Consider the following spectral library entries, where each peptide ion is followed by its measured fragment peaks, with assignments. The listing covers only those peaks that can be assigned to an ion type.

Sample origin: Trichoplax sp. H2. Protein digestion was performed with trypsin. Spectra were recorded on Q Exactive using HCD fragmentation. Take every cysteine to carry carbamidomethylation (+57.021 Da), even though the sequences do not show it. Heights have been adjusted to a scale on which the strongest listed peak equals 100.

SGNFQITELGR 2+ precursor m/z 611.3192
86.097 100 L/I immonium
87.056 21 N immonium
101.071 6 Q immonium
120.081 19 F immonium
145.061 8 b2
175.119 15 y1
215.139 6 int IT
232.140 8 y2
259.103 16 b3
345.224 8 y3
378.176 6 a4
406.172 11 b4
474.265 7 y4
575.314 28 y5
688.399 35 y6
799.428 7 y7-NH3
816.457 22 y7
963.519 7 y8
Match confidence: good

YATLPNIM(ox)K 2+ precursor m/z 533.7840
74.061 11 T immonium
84.081 37 K-NH3 immonium
86.097 100 L/I immonium
87.056 9 N immonium
129.102 51 y1-H2O
130.086 15 y1-NH3
136.076 88 Y immonium
147.113 23 y1
187.144 12 int TL-CO
207.113 35 a2
215.139 8 int TL
235.107 23 b2
294.147 8 y2
318.145 15 b3-H2O
336.153 10 b3
554.331 13 y5-CH4SO
618.326 32 y5
Match confidence: firm

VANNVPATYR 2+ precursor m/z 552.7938
87.056 7 N immonium
136.075 9 Y immonium
143.118 15 a2
169.097 5 int PA
171.112 15 b2
175.118 12 y1
186.088 5 int AN
229.093 17 int NN
300.132 7 int ANN
304.162 3 y5(2+)
328.161 6 int NNV
371.204 4 a4
382.172 6 b4-NH3
399.198 12 b4
470.270 2 a5
498.263 7 b5
590.294 4 y5-NH3
607.319 100 y5
706.387 9 y6
820.423 6 y7
934.474 7 y8
Match confidence: firm

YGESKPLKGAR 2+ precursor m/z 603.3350
84.045 4 E-H2O immonium
84.081 19 K-NH3 immonium
102.055 5 E immonium
136.076 24 Y immonium
175.119 12 y1
221.091 26 b2
274.105 7 int GES
303.179 11 y3
350.135 16 b3
428.771 22 y8(2+)
431.277 4 y4
437.164 13 b4
484.789 3 y9-NH3(2+)
521.808 15 y10(2+)
641.409 100 y6
769.507 11 y7
856.539 13 y8
Match confidence: firm

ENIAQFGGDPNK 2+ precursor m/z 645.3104
102.055 22 a1
120.081 19 F immonium
129.102 59 y1-H2O
130.087 9 y1-NH3
147.113 25 y1
157.133 21 int IA-CO
185.128 18 int IA
200.140 9 int NI-CO
226.082 54 b2-H2O
228.134 24 int NI
244.093 89 b2
261.157 22 y2
339.166 40 b3-H2O
357.177 25 b3
358.209 100 y3
410.202 16 b4-H2O
587.275 28 y6
734.341 41 y7
845.376 24 y8-NH3
933.451 39 y9
Match confidence: firm